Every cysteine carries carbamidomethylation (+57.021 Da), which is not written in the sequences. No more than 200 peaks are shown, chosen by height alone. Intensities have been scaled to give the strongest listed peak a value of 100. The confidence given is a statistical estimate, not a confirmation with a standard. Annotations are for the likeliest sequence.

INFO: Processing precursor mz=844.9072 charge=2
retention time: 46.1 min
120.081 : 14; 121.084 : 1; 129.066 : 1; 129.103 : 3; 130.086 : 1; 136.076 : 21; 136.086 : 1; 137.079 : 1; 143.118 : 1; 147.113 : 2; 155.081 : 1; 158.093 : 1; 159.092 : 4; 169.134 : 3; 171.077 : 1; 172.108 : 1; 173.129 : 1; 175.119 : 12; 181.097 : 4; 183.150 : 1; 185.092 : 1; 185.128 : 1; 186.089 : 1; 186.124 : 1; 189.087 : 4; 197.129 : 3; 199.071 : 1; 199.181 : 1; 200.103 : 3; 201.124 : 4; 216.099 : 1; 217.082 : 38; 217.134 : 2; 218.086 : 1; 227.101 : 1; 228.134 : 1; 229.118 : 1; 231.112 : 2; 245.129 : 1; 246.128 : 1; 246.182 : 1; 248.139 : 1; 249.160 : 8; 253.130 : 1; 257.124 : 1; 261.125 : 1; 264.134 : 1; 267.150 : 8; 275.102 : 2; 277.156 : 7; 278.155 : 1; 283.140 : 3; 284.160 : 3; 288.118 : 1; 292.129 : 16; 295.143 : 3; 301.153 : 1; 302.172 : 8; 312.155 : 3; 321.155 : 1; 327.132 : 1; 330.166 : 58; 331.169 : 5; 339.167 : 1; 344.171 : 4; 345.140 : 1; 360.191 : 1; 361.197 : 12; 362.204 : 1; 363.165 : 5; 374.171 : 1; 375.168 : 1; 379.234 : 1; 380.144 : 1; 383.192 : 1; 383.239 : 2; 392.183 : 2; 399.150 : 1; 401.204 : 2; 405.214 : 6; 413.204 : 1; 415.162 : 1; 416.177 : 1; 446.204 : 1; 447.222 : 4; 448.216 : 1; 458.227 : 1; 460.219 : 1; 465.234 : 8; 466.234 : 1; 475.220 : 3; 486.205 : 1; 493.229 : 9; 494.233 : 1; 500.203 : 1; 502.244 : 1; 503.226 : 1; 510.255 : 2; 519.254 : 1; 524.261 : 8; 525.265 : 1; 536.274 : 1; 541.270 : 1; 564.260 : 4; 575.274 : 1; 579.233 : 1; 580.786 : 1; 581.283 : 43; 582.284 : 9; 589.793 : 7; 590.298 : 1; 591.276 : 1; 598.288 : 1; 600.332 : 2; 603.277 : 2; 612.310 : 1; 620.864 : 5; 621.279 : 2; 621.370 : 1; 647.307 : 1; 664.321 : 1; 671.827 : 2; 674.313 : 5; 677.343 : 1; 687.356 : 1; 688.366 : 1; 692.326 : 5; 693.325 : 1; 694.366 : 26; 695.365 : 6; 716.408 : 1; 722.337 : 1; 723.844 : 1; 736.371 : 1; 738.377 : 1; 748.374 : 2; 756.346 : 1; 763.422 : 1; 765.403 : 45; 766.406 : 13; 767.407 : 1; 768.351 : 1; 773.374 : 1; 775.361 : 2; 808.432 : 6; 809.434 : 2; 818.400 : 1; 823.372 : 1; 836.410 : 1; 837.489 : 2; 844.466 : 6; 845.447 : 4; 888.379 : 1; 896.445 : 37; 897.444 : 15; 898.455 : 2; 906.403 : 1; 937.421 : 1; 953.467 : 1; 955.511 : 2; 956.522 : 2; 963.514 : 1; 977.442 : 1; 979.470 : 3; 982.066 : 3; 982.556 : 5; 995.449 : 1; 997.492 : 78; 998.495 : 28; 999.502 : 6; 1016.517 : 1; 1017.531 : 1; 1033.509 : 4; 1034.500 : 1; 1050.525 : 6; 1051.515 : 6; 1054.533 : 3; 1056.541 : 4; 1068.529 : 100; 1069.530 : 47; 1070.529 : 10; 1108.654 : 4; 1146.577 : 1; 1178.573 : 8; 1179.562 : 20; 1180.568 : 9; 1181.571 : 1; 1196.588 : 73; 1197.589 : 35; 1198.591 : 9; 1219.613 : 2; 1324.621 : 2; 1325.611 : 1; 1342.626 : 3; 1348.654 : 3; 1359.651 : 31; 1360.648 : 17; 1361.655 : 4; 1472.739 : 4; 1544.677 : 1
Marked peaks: 175.119 (y1 +R); 361.197 (y2 +W); 524.261 (y3 +Y); 581.283 (y4 +G); 694.366 (y5 +L); 765.403 (y6 +A); 896.445 (y7 +M); 997.492 (y8 +T); 1068.529 (y9 +A); 1196.588 (y10 +Q); 1359.651 (y11 +Y); 1472.739 (y12 +L); 217.082 (b2 +TD); 330.166 (b3 +L); 493.229 (b4 +Y); 692.326 (b6 +QA); 995.449 (b9 +TMA); 158.093 (y1-NH3); 344.171 (y2-NH3); 564.260 (y4-NH3); 677.343 (y5-NH3); 748.374 (y6-NH3); 1050.525 (y9-H2O); 1178.573 (y10-H2O); 1179.562 (y10-NH3); 589.793 (y10-H2O++); 1342.626 (y11-NH3); 199.071 (b2-H2O); 312.155 (b3-H2O); 475.220 (b4-H2O); 603.277 (b5-H2O); 674.313 (b6-H2O); 775.361 (b7-H2O); 906.403 (b8-H2O); 977.442 (b9-H2O); 189.087 (a2); 302.172 (a3); 465.234 (a4); 172.108 (internal QA-CO); 185.128 (internal AL); 200.103 (internal QA); 201.124 (internal DL-CO); 229.118 (internal DL); 249.160 (internal LY-CO); 264.134 (internal YQ-CO); 277.156 (internal LY); 283.140 (internal QAT-H2O); 292.129 (internal YQ); 301.153 (internal QAT); 363.165 (internal YQA); 375.168 (internal ATMA); 392.183 (internal DLY); 405.214 (internal LYQ); 136.076 (Y immonium); 159.092 (W immonium); 137.079 (Y immonium iso1); 218.086 (b2 iso1); 331.169 (b3 iso1); 362.204 (y2 iso1); 466.234 (a4 iso1); 494.233 (b4 iso1); 525.265 (y3 iso1); 582.284 (y4 iso1); 590.298 (y10-H2O++ iso1); 693.325 (b6 iso1); 695.365 (y5 iso1); 766.406 (y6 iso1); 767.407 (y6 iso2); 897.444 (y7 iso1); 998.495 (y8 iso1); 999.502 (y8 iso2); 1069.530 (y9 iso1); 1070.529 (y9 iso2); 1180.568 (y10-NH3 iso1); 1181.571 (y10-NH3 iso2); 1197.589 (y10 iso1); 1198.591 (y10 iso2); 1360.648 (y11 iso1); 1361.655 (y11 iso2)
Rank 1: TDLYQATMALGYWR - high
PTMs: none
Elemental formula: C77H113N19O22S
Monoisotopic mass: 1687.8028 Da
Matched intensity: 82%
Protein: Nicotinate phosphoribosyltransferase (NAPRT, Q6XQN6)
Position in protein: 18-31
Residues the ladder does not order: T1-D2
Another precursor seems to contribute: FFVDGQWVHDPSEPVVTSQLGTINNLIHVK (4+, m/z 844.94): 147.113 (y1); 246.182 (y2); 295.143 (b2); 383.239 (y3); 837.489 (y7); 979.470 (b8); 1108.654 (y10); 1544.677 (b13)

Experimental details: The sample under study is from Homo sapiens. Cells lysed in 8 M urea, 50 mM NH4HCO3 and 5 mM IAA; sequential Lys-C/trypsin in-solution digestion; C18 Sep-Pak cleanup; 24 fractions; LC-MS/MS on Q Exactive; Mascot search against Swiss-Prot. The sample: run type: fraction series; strain: Hep3B; material: cells; health: hepatocellular carcinoma; method: Q Exactive, data-dependent LC-MS/MS; fraction: fraction 16. Peptide fragmentation: HCD.